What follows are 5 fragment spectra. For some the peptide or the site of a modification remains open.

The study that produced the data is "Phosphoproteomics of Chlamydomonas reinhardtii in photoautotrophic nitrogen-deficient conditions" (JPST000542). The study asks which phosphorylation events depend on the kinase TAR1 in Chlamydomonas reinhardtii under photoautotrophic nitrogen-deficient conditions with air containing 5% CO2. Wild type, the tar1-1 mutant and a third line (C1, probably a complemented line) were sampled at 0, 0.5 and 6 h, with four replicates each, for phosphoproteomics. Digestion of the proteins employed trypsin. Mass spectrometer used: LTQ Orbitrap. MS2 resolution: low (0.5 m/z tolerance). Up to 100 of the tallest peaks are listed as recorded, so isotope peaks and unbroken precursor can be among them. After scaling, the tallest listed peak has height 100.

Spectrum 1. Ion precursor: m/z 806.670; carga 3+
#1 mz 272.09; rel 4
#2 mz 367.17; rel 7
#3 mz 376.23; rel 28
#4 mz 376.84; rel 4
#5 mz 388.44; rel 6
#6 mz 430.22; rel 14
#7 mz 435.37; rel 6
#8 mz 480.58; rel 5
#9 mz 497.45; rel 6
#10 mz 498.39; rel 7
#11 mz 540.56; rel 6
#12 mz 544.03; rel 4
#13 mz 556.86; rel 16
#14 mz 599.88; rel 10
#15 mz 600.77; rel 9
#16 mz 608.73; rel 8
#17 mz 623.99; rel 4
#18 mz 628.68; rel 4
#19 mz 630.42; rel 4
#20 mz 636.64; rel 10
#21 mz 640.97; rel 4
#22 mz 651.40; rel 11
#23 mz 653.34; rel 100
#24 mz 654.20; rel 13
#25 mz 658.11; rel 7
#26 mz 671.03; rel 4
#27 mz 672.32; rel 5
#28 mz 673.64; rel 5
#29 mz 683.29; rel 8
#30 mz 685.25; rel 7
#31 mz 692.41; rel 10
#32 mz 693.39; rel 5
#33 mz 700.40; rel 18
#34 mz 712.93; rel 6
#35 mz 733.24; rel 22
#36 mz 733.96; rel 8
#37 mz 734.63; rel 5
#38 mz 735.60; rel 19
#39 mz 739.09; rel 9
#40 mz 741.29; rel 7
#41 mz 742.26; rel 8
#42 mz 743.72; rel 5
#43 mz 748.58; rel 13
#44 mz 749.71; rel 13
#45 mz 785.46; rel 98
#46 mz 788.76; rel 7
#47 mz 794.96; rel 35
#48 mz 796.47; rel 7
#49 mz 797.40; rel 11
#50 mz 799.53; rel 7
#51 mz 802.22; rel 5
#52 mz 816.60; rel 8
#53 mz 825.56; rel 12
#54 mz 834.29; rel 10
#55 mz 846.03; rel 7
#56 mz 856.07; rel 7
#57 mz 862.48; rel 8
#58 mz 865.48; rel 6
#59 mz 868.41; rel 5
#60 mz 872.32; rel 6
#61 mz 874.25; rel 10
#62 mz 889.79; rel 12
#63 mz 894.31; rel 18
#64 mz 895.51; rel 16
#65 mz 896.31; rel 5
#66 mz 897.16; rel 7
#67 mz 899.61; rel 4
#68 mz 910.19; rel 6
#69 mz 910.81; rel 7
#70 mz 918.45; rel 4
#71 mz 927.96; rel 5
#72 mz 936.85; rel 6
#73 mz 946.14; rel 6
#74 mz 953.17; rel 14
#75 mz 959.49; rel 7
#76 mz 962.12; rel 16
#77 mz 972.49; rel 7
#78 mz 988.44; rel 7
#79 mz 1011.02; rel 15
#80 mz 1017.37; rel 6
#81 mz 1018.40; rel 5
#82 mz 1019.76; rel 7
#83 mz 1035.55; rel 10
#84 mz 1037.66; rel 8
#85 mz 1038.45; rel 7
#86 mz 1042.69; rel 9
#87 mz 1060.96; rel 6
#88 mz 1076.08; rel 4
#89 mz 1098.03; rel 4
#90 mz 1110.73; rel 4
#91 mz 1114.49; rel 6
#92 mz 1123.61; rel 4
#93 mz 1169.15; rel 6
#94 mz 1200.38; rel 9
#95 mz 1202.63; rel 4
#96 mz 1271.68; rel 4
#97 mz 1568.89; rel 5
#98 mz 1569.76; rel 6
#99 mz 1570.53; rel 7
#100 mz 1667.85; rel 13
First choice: LNAVSDAGAGDTGAGGS(ph)SVPGS(ph)PASR, 0.60 / LNAVSDAGAGDTGAGGSS(ph)VPGS(ph)PASR, 0.25 / LNAVSDAGAGDT(ph)GAGGSSVPGS(ph)PASR, 0.10
Too few site-determining ions to place the modification firmly.
Labelled peaks (best match):
- 430.22: y4
- 376.23: y7²⁺ +PGS(ph)
- 673.64: y14²⁺
- 846.03: y18²⁺
- 1011.02: y22²⁺
- 799.53: b9
- 741.29: b17²⁺
- 1667.85: b19 +SV
- 918.45: y21-H3PO4²⁺
- 962.12: y22-H3PO4²⁺
- 692.41: b17-H3PO4²⁺
- 735.60: b18-H3PO4²⁺
- 1569.76: b19-H3PO4
- 862.48: b21-H3PO4²⁺
- 700.40: a8
- 653.34: y7-H3PO4 or b7-H2O
- 733.24: y7-H2O or y16-H3PO4²⁺
- 825.56: y19-H3PO4²⁺ or b19-H2O²⁺
- 834.29: b19²⁺ or b20-H3PO4²⁺
- 1200.38: b14 or y12-H2O

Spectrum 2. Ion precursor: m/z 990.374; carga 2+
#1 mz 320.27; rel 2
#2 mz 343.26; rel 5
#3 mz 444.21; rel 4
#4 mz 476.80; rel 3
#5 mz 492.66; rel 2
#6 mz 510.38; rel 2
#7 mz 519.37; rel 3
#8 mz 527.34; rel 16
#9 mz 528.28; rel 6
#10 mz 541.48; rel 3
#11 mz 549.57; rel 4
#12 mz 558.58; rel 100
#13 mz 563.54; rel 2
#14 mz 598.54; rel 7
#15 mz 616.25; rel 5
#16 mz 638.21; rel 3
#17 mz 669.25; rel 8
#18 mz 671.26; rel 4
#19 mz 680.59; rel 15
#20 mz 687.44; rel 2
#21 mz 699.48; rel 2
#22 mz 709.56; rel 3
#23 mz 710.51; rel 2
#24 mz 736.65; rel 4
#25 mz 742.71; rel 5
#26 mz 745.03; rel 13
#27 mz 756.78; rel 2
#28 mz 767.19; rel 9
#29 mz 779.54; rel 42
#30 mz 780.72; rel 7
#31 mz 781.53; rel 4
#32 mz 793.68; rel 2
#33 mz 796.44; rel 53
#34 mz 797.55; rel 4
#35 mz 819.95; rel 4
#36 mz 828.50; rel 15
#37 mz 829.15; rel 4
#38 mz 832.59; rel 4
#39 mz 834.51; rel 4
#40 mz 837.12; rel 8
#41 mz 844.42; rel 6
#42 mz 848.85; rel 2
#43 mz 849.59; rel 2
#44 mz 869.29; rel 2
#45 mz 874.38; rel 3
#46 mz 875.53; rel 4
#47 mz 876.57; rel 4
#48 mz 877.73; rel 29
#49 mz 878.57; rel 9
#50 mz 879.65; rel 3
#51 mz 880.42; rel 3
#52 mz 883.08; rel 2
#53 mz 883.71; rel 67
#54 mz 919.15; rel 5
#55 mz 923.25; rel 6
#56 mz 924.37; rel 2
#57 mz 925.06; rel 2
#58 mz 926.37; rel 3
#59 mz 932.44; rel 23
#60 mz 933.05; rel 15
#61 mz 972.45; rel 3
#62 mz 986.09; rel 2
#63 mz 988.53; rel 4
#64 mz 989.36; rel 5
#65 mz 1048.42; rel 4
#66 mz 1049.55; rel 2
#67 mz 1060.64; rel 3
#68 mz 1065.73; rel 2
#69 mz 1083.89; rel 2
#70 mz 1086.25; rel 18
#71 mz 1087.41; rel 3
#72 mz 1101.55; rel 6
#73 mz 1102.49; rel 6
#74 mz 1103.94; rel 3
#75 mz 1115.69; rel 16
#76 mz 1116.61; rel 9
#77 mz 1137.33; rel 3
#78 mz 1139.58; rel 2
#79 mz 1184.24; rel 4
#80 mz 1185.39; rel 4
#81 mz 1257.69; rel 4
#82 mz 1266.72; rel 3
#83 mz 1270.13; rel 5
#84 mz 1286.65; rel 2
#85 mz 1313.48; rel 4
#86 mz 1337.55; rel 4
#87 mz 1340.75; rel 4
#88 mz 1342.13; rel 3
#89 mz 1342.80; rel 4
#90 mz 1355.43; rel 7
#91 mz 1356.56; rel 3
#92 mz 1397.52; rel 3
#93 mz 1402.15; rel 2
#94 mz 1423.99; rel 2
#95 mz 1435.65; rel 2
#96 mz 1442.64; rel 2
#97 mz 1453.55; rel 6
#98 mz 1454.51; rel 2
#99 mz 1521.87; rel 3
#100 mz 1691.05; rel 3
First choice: (ac)-S(ph)DS(ph)EEDYRPTAPSAPR, 0.99
Modifications: acetylation on the N-terminus, phosphorylation on S1 and phosphorylation on S3
Formula: C75H116N22O37P2
Theoretical neutral mass: 1978.7347 Da
Bonds covered: 10 of 15
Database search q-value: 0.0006
Stretches of unproven order: S1-D2, E5-D6, P12-S13, A14-R16
Labelled peaks:
- 343.26: y3 +APR
- 527.34: y5 +PS
- 598.54: y6 +A
- 699.48: y7 +T
- 796.44: y8 +P
- 476.80: y9²⁺ +R
- 1115.69: y10 +Y
- 558.58: y10²⁺
- 680.59: y12²⁺ +ED
- 745.03: y13²⁺ +E
- 828.50: y14²⁺ +S(ph)
- 1453.55: b11
- 510.38: y5-NH3
- 1342.80: y12-NH3
- 779.54: y14-H3PO4²⁺
- 767.19: b6-H3PO4
- 1355.43: b11-H3PO4
- 837.12: y15-H3PO4²⁺ or a6
- 528.28: y5 isotope
- 797.55: y8 isotope
- 1116.61: y10 isotope
- 1356.56: b11-H3PO4 isotope
- 1454.51: b11 isotope

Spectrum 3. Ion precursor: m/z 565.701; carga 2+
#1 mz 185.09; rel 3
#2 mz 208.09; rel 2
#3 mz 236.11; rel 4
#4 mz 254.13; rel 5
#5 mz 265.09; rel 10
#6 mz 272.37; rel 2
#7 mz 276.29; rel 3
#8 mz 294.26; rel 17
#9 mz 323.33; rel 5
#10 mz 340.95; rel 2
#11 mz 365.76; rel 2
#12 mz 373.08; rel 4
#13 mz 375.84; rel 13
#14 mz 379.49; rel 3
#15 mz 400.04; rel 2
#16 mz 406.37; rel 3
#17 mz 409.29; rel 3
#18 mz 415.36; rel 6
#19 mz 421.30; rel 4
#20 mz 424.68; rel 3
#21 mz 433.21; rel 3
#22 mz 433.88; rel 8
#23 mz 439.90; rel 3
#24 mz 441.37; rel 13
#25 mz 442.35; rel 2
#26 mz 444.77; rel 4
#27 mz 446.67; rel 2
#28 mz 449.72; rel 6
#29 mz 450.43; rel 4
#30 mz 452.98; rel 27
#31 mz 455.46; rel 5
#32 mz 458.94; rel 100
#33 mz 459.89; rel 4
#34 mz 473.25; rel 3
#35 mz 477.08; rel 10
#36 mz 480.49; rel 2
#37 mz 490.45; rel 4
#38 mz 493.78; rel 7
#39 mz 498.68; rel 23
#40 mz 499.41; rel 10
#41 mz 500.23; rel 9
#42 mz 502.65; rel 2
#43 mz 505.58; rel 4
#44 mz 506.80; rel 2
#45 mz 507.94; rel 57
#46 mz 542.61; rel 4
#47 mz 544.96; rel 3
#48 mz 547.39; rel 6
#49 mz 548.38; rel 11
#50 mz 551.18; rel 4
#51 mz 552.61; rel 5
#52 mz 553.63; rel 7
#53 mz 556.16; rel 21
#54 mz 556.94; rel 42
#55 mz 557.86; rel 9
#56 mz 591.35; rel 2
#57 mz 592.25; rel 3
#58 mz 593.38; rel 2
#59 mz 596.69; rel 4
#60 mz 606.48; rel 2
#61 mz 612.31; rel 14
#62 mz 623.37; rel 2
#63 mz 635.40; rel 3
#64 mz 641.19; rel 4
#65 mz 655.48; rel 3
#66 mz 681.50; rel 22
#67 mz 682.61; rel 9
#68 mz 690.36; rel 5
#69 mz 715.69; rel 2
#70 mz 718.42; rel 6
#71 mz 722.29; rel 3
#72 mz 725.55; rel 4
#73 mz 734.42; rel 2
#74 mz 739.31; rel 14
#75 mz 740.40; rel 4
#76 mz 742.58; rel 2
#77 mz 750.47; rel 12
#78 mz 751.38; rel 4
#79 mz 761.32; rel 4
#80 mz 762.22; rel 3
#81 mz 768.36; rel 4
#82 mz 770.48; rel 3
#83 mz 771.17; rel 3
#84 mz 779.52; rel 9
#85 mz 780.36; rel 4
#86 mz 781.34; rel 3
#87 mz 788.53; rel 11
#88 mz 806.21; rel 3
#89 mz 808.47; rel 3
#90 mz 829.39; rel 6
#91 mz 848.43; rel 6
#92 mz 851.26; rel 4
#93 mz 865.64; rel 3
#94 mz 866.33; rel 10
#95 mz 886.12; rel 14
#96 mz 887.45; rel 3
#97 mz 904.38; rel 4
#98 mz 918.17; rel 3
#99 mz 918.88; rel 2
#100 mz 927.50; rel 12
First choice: S(ph)PSS(ph)GNFFK, 0.98
Modifications: phosphorylation on S1 and phosphorylation on S4
Formula: C44H65N11O20P2
Theoretical neutral mass: 1129.3883 Da
Bonds covered: 5 of 8
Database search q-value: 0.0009
Stretches of unproven order: S1-P2, G5-N6, F8-K9
Labelled peaks:
- 294.26: y2 +FK
- 441.37: y3 +F
- 612.31: y5 +GN
- 779.52: y6 +S(ph)
- 866.33: y7 +S
- 433.88: y7²⁺
- 265.09: b2 +S(ph)P
- 681.50: y6-H3PO4
- 761.32: y6-H2O
- 768.36: y7-H3PO4
- 254.13: b3-H3PO4
- 421.30: b4-H3PO4
- 592.25: b6-H3PO4
- 739.31: b7-H3PO4
- 556.94: precursor-H2O²⁺
- 442.35: y3 isotope
- 682.61: y6-H3PO4 isotope
- 740.40: b7-H3PO4 isotope
- 762.22: y6-H2O isotope
- 780.36: y6 isotope

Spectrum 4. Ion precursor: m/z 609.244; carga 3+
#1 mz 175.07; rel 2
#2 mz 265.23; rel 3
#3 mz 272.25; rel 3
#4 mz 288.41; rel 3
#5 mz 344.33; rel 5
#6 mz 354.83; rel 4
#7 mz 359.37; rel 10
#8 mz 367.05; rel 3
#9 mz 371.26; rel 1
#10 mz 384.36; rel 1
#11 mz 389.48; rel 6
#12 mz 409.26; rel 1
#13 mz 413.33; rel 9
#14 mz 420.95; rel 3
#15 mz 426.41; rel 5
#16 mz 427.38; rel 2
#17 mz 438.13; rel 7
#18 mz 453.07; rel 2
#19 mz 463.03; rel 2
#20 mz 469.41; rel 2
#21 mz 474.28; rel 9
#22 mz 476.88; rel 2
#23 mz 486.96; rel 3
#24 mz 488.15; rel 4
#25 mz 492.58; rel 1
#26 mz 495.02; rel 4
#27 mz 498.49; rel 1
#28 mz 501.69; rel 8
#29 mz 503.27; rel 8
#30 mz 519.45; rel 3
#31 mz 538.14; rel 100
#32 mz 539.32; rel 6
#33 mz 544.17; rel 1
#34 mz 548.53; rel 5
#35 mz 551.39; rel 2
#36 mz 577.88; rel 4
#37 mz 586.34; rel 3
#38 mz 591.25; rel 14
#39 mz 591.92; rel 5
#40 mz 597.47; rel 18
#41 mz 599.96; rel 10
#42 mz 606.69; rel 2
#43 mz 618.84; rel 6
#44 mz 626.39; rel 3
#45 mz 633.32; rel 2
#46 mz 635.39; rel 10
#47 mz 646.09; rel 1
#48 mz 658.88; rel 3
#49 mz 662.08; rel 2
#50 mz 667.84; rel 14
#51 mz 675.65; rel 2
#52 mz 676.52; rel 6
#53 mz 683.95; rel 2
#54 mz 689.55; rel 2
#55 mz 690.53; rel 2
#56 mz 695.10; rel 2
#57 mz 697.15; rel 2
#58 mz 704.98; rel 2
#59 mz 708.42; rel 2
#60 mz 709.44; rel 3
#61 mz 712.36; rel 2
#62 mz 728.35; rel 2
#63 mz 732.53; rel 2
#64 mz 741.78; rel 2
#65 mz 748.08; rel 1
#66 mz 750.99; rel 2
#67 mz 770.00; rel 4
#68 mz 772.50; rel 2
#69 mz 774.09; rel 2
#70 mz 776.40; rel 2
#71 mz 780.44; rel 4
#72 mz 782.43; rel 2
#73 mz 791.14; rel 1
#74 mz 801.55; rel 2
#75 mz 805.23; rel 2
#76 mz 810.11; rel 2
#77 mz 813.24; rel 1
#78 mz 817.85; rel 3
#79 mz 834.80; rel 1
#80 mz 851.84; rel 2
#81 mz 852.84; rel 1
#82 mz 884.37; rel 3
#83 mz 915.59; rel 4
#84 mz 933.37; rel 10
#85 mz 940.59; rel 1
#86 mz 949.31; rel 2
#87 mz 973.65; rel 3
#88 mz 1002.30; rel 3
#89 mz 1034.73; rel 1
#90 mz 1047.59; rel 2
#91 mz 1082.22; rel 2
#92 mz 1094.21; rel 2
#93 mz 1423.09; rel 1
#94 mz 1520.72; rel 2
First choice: EPS(ph)YGHSLS(ph)FSDALR, 0.70 / EPS(ph)YGHSLSFS(ph)DALR, 0.20
Too few site-determining ions to place the modification firmly.
Labelled peaks (best match):
- 359.37: y3 +ALR
- 474.28: y4 +D
- 354.83: y6²⁺ +FS
- 438.13: y7²⁺ +S(ph)
- 495.02: y8²⁺ +L
- 538.14: y9²⁺ +S
- 635.39: y11²⁺ +GH
- 633.32: b10²⁺
- 770.00: b13²⁺ +SDA
- 389.48: y7-H3PO4²⁺
- 933.37: b8-H2O
- 667.84: b11-H2O²⁺ or y12-H3PO4²⁺

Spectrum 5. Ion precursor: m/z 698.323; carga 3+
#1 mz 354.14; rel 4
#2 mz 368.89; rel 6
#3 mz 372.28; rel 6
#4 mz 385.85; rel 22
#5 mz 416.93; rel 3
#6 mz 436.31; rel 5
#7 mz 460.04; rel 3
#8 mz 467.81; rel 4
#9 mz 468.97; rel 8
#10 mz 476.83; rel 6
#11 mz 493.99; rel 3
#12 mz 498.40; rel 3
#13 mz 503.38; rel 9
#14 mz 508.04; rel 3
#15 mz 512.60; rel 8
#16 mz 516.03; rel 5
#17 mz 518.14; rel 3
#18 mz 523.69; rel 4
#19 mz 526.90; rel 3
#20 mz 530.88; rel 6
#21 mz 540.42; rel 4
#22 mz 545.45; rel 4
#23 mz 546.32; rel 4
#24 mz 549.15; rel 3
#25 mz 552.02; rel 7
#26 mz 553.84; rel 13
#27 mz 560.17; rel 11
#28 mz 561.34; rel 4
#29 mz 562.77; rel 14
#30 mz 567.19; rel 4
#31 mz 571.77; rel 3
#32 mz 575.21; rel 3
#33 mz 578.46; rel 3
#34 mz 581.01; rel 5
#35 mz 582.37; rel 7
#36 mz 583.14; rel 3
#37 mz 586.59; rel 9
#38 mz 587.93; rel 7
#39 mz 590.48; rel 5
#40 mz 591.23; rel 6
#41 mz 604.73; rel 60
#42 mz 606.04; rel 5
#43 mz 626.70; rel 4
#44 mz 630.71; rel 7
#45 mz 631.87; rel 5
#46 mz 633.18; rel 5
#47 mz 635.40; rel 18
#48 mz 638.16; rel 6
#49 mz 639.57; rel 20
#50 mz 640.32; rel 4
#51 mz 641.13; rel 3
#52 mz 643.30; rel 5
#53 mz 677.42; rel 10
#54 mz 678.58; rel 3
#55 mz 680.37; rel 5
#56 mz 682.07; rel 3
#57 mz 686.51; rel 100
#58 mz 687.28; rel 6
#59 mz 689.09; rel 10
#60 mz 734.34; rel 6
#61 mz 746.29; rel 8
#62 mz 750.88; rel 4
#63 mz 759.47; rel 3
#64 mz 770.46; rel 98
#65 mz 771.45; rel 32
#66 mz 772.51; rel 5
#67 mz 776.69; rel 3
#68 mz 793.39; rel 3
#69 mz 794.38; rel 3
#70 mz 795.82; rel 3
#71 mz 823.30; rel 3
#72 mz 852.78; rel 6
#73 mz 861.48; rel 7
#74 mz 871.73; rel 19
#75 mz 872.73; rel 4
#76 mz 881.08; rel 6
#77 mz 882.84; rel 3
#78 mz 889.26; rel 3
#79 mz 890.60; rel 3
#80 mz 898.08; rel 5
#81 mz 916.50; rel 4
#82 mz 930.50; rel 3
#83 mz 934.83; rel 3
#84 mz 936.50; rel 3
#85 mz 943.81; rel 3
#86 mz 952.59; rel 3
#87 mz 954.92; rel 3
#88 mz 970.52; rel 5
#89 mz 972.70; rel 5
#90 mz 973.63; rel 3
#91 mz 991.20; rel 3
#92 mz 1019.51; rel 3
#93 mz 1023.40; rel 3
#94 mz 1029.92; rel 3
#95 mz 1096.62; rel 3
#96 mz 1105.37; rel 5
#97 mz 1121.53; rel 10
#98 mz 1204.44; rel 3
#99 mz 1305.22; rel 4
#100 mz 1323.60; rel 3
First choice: GS(ph)EGGVTHSSAATTPLTSGPAK, 0.95
Modifications: phosphorylation on S2
Formula: C83H138N25O36P
Theoretical neutral mass: 2091.9474 Da
Bonds covered: 6 of 21
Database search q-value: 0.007
Stretches of unproven order: G1-V6, T7-A12, P15-L16, T17-S18, G19-K22
Labelled peaks:
- 372.28: y4
- 560.17: y6 +TS
- 770.46: y8 +PL
- 385.85: y8²⁺
- 871.73: y9 +T
- 972.70: y10 +T
- 567.19: b6
- 1121.53: b12
- 1323.60: b14 +TT
- 794.38: b9-H3PO4
- 476.83: b11-H3PO4²⁺
- 512.60: b12-H3PO4²⁺
- 562.77: b13-H3PO4²⁺
- 771.45: y8 isotope
- 872.73: y9 isotope
- 973.63: y10 isotope